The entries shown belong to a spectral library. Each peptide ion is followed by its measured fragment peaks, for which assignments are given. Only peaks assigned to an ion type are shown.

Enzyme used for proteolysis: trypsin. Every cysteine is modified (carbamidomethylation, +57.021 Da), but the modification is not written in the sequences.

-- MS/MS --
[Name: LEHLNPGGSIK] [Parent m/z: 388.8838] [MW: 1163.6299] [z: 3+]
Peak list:
84.082: 306 (K-17 immonium)
86.097: 1000 (L/I immonium)
87.056: 59 (N immonium)
110.072: 474 (H immonium)
129.102: 351 (y1-18)
130.087: 414 (y1-17)
147.113: 577 (y1)
215.140: 61 (a2)
223.156: 67 (internal-HL-28)
249.099: 157 (internal-EH-18)
251.150: 108 (internal-HL)
260.197: 274 (y2)
267.109: 208 (internal-EH)
279.666: 653 (y6^2+)
299.135: 115 (internal-PGGS)
347.229: 73 (y3)
362.185: 120 (b3-18)
365.193: 116 (internal-HLN)
380.193: 533 (b3)
384.225: 79 (y8-18^2+)
386.240: 63 (y4-18)
404.251: 270 (y4)
461.272: 616 (y5)
465.284: 66 (a4)
493.277: 214 (b4)
494.236: 91 (internal-EHLN)
558.327: 551 (y6)
579.325: 38 (a5)
590.294: 137 (b5-17)
607.322: 281 (b5)
Estimated confidence: 99%